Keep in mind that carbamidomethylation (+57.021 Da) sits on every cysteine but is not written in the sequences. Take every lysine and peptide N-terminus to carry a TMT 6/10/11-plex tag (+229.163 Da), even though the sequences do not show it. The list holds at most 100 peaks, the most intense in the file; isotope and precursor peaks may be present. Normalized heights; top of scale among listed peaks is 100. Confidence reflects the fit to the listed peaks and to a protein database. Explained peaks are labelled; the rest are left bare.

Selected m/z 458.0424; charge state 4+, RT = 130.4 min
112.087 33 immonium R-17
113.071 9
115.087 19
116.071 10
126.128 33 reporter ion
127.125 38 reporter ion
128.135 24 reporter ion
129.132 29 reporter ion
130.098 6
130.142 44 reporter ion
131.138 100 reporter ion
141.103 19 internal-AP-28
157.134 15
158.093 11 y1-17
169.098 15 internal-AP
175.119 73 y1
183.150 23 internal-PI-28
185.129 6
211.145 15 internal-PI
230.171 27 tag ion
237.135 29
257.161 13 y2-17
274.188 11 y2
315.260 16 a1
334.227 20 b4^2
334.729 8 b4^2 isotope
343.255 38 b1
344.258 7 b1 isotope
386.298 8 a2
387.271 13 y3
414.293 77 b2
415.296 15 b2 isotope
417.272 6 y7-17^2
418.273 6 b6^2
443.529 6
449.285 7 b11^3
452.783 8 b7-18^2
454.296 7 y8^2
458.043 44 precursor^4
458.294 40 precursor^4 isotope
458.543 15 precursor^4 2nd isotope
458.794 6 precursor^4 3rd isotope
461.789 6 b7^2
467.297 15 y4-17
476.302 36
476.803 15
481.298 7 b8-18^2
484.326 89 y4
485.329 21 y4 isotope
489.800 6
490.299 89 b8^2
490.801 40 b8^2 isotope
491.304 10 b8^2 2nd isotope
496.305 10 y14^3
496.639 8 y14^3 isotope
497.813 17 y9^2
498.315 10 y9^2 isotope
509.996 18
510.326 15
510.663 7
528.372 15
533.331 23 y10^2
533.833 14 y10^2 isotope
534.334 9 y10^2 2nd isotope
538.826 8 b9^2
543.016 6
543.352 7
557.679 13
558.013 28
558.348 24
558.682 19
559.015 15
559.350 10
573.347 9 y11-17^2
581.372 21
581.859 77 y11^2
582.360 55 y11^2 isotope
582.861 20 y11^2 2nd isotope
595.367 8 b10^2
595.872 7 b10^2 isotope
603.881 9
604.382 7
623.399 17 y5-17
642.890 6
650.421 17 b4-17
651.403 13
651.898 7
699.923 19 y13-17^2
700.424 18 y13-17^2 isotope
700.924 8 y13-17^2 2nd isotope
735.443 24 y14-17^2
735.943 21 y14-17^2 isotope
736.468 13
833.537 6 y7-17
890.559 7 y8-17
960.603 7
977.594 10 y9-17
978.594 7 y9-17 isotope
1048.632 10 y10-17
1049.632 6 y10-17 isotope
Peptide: IAPRPASGPIRPIVR, confident
Modifications: only the fixed ones | Monoisotopic mass: 1828.1362 Da | Error: +2.3 ppm | From protein: Large ribosomal subunit protein eL13 (Rpl13, P47963) | Protein positions: 46-60 | Order taken from the database: P3-R4

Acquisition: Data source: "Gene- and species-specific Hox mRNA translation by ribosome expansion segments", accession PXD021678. Sample origin: Mus musculus. The sample: strain: C3H/10T1/2; material: cell lysate; extract: 4xS1m aptamer RNA pulldown, RNase A eluate. Protease used: trypsin. The instrument was LTQ Orbitrap Elite, and the fragmentation method was HCD.